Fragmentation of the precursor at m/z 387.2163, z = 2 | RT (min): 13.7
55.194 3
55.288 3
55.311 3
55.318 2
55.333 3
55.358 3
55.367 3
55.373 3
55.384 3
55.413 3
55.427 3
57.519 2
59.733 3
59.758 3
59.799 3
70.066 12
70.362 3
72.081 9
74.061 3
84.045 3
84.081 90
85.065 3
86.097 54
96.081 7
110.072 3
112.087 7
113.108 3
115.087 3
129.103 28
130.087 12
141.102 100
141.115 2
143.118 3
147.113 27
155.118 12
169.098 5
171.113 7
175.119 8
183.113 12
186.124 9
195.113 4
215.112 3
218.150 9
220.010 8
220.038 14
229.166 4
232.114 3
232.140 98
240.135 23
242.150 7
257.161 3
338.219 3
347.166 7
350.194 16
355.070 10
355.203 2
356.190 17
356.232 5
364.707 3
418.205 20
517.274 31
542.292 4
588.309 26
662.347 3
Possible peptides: {"K[Carbamidomethyl]AVADGR": 0.85, "[Carbamidomethyl]-KAVADGR": 0.05}
Theoretical neutral mass: 772.4192 Da | Precursor mass error: -1.4 ppm | Matched intensity: 33% | From protein: GM14349p (anon-WO0153538.36, Q9VAC1) | Organism: Drosophila melanogaster | Observed mass: 772.418 Da | Stretches of unproven order: none
Fragment ions (top candidate): imm V = 72.081; imm R-NH3 = 112.087; y_1 = 175.119; y_2-NH3 = 215.112; a_2 = 229.166; y_2 = 232.140; b_2-NH3 = 240.135; internal AVA = 242.150; b_2 = 257.161; b_3-H2O = 338.219; y_3 = 347.166; b_3 = 356.232; y_4 = 418.205; y_5 = 517.274; b_5 = 542.292; y_6 = 588.309

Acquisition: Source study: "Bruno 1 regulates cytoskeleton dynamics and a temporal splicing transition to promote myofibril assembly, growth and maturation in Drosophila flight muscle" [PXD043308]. Source species: Drosophila melanogaster. Conditions of this sample: material: flight muscle. Enzyme used for proteolysis: trypsin. Instrument used: Q Exactive HF. Fragmentation used: HCD.